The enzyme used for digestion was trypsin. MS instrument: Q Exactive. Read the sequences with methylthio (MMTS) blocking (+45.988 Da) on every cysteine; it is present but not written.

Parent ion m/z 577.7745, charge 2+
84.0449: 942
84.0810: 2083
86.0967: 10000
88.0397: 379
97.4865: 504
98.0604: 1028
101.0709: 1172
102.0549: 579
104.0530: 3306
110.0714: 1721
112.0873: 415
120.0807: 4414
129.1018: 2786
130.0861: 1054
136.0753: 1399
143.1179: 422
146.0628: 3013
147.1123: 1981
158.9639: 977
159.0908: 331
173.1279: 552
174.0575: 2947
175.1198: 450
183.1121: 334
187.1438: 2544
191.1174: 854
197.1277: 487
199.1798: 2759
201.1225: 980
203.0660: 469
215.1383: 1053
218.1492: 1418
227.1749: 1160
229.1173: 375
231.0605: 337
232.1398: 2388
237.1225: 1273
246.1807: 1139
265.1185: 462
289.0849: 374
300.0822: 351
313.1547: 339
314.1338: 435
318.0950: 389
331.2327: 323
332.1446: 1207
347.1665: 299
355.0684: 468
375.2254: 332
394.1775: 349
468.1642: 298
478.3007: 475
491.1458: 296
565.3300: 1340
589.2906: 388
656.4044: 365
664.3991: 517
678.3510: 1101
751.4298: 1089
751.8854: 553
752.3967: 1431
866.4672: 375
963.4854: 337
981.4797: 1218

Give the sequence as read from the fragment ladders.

The precursor at m/z 577.7745 with charge 2+ has a neutral mass of 1153.534 Da.

The y-ion series, read from the C-terminus, with a start of 19.018 (water plus a proton):
y1 147.1123: +128.0945 = K
y2 218.1492: +71.0369 = A
y3 331.2327: +113.0835 = L/I
y4 478.3007: +147.0680 = F
y5 565.3300: +87.0293 = S
y6 664.3991: +99.0691 = V
y7 751.4298: +87.0307 = S
y8 866.4672: +115.0374 = D
y9 981.4797: +115.0125 = D
Spacing between the final y ion and MH+: 173.06 = M with the terminal +42.01

b series, read from the N-terminus, beginning at a proton (1.007):
b1 174.0575: +173.0502 = M with the terminal +42.01
b2 289.0849: +115.0274 = D
b4 491.1458: +202.0609 = possibly A + M, or D + S

We match the spectrum to (ac)-MDDSVSFIAK, calculated mass 1153.533 Da. Telling L from I takes more than these masses.

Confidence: 99%
Interpreted peaks: imm L/I at 86.0967, imm F at 120.0807, imm M at 104.0530, a1 at 146.0628, b1 at 174.0575, y1-H2O at 129.1018, imm K-NH3 at 84.0810, y1 at 147.1123, y2 at 218.1492, y5 at 565.3300, y9 at 981.4797, y7 at 751.4298, y1-NH3 at 130.0861, y2-NH3 at 201.1225, y6 at 664.3991, y4 at 478.3007, internal DS at 203.0660, imm D at 88.0397, y8 at 866.4672, b2 at 289.0849, internal DD at 231.0605, y9-H2O at 963.4854, y3 at 331.2327, b4 at 491.1458